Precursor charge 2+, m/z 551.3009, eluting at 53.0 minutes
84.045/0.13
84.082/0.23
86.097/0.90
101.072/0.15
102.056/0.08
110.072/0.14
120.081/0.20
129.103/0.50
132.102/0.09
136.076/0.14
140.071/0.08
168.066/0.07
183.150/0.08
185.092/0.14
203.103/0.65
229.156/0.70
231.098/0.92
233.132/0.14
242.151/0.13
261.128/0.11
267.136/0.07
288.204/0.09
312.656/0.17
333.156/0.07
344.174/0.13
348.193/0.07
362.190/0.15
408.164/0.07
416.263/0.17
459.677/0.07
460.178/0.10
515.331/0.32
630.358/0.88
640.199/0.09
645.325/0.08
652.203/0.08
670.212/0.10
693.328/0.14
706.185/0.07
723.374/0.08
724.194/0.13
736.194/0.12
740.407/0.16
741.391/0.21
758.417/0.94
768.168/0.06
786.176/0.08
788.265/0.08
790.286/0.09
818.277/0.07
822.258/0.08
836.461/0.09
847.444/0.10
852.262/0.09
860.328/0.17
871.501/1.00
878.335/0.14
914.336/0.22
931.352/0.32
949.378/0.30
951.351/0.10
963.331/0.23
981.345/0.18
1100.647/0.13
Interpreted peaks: 871.501 -> y7, 758.417 -> y6, 231.098 -> b2, 86.097 -> imm. L/I, 630.358 -> y5, 203.103 -> a2, 515.331 -> y4, 741.391 -> y6-17, 416.263 -> y3, 740.407 -> y6-18, 101.072 -> imm. Q, 84.045 -> imm. E-18, 242.151 -> internal LQ, 132.102 -> y1, 288.204 -> y2, 102.056 -> imm. E
Hits:
#1 TELQDVQRI (99%)
Molecular formula: C46H80N14O17; Mass error: +4.2 ppm; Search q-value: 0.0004; From protein: Vesicle-trafficking protein SEC22b (SEC22B, O75396); Residues: 140-148; Neutral mass: 1100.587 Da

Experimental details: The material is from Homo sapiens. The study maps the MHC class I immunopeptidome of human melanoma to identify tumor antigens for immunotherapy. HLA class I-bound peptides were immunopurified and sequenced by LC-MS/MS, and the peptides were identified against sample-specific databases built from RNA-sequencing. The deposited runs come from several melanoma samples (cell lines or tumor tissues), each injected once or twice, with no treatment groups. Recorded for this sample: extract: MHC class I immunoprecipitated peptides. Digestion: none; peptides measured without protease treatment. MS instrument: orbitrap.